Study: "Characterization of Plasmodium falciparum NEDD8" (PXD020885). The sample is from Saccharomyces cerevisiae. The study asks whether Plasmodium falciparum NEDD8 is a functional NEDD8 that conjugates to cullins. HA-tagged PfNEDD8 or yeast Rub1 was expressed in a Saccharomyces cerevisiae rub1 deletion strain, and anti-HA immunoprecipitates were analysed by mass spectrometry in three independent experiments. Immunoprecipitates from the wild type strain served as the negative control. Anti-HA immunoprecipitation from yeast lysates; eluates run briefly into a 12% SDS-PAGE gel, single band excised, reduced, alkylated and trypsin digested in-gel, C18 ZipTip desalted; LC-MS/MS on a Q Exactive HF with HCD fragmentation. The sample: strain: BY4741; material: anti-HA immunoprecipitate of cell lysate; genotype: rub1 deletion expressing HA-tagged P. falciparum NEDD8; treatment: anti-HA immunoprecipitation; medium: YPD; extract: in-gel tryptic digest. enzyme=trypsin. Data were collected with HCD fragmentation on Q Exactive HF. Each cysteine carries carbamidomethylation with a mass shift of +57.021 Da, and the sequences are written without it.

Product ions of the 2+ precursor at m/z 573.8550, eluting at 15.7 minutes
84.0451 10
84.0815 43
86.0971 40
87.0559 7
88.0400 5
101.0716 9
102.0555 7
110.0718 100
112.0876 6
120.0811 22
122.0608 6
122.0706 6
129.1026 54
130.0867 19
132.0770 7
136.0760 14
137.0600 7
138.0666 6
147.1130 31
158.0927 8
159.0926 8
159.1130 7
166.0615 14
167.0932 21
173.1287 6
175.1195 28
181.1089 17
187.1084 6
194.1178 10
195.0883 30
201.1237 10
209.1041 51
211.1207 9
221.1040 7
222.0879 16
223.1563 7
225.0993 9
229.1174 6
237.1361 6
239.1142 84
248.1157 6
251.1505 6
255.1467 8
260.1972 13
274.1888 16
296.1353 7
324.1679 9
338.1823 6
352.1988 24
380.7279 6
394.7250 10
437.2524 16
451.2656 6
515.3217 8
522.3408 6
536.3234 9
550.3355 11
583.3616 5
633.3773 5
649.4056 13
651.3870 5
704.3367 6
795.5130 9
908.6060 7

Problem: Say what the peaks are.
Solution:
mz,ion
110.0718,Imm-H
239.1142,b2
129.1026,y1-H2O
84.0815,Imm-K-NH3
86.0971,Imm-L/I
147.1130,y1
352.1988,b3
130.0867,y1-NH3
437.2524,internal VLSH
260.1972,y2
394.7250,b7 2+
211.1207,a2
324.1679,internal SHV
795.5130,y7
908.6060,y8
221.1040,b2-H2O
338.1823,internal LSH
451.2656,b4
583.3616,y5
651.3870,b6
633.3773,b6-H2O

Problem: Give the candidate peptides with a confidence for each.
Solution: THIVLSHVLK - 0.99

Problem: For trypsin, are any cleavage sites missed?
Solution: None were missed.

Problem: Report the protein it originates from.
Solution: FACT complex subunit POB3 (POB3, Q04636), residues 353 to 362.

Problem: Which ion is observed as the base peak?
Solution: Ion: Imm-H. m/z: 110.0718. Corresponds to the immonium ion of histidine.

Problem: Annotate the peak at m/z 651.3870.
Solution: That peak, m/z 651.3870, is b6: the first 6 residues (THIVLS), charge 1+.